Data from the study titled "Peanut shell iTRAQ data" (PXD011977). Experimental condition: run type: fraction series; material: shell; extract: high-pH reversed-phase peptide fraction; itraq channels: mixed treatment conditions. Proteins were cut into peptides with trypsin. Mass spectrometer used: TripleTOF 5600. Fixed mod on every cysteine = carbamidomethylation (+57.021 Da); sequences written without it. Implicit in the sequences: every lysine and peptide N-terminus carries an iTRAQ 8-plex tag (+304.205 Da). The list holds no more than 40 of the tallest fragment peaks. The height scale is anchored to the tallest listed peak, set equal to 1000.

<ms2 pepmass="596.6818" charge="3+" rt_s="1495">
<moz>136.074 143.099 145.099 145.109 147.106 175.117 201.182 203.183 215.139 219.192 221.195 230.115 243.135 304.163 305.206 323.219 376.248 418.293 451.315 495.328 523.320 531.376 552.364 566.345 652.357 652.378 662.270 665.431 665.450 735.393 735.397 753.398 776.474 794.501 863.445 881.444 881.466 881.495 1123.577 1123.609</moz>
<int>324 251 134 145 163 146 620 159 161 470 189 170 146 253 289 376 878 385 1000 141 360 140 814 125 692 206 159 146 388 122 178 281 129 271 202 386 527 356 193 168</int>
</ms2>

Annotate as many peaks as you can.
| m/z | ion |
|---|---|
| 451.315 | y1 +K |
| 552.364 | y2 +T |
| 665.450 | y3 +L |
| 794.501 | y4 +E |
| 376.248 | b1 +A |
| 523.320 | b2 +F |
| 652.357 | b3 +E |
| 753.398 | b4 +T |
| 881.466 | b5 +Q |
| 1123.609 | b7 +LE |
| 776.474 | y4-18 |
| 735.397 | b4-18 |
| 863.445 | b5-18 |
| 495.328 | a2 |
| 215.139 | LT internal |
| 230.115 | TQ internal |
| 243.135 | LE internal |

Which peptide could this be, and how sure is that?
AFETQLELTK
Posterior probability: 0.99
Lower-ranked matches: none

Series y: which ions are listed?
y1, y2, y3 and y4.

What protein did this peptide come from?
isoleucine--tRNA ligase (Ahy_A05g024756, A0A445D7A9), residues 28 to 37; number of other genes with the same peptide: 2.

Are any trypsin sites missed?
No missed cleavages.